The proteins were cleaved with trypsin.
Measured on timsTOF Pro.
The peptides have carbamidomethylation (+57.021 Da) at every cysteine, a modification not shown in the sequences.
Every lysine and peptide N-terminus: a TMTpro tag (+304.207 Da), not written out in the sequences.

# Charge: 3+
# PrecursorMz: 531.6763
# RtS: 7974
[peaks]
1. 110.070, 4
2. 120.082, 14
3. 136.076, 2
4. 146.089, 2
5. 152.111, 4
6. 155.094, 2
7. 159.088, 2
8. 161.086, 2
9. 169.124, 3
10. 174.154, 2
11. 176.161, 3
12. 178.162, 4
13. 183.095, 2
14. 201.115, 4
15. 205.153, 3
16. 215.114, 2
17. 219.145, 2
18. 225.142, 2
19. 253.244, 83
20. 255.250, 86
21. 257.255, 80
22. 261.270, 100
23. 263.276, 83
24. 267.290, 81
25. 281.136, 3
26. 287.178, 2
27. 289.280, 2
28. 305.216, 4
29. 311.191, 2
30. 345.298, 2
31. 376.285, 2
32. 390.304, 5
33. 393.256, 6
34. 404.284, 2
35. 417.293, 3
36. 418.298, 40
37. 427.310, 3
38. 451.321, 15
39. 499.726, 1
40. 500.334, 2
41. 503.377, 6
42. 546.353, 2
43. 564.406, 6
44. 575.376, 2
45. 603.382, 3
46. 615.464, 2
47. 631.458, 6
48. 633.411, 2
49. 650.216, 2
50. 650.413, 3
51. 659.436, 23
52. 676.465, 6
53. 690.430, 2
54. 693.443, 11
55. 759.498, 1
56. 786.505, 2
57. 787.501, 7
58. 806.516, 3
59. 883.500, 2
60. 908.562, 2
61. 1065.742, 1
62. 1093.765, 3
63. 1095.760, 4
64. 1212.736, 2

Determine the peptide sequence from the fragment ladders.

The precursor's neutral mass is 1592.007 Da, given m/z 531.6763 and charge 3+.

Start at 19.018 (water plus a proton) and follow the y series from the C-terminus:
y1 451.321: +432.303 = K(+304.21)
y2 564.406: +113.085 = L/I
y3 693.443: +129.037 = E
y4 806.516: +113.073 = L/I
Delta (MH+ - last y): 786.50 = residues not identified by this step

b ladder as read from the N-terminus, with a proton (1.007) as the base:
b1 418.298: +417.291 = L/I with the terminal +304.21
b3 659.436: +241.138 = maybe L/I + Q; order not shown
b4 787.501: +128.065 = Q

Reading, N- to C-terminus: L(241.138 Da)QLELK (unresolved stretches are given as masses). Each L may be isoleucine.

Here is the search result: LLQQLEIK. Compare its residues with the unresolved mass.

241.138 = LQ (calculated 241.143)
Its calculated mass is 1592.016 Da, and the precursor gives 1592.007.

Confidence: confident
Assignments:
m/z 451.321: y1 +K
m/z 564.406: y2 +I
m/z 693.443: y3 +E
m/z 806.516: y4 +L
m/z 418.298: b1 +L
m/z 659.436: b3 +LQ
m/z 787.501: b4 +Q
m/z 390.304: a1
m/z 631.458: a3
m/z 305.216: tag ion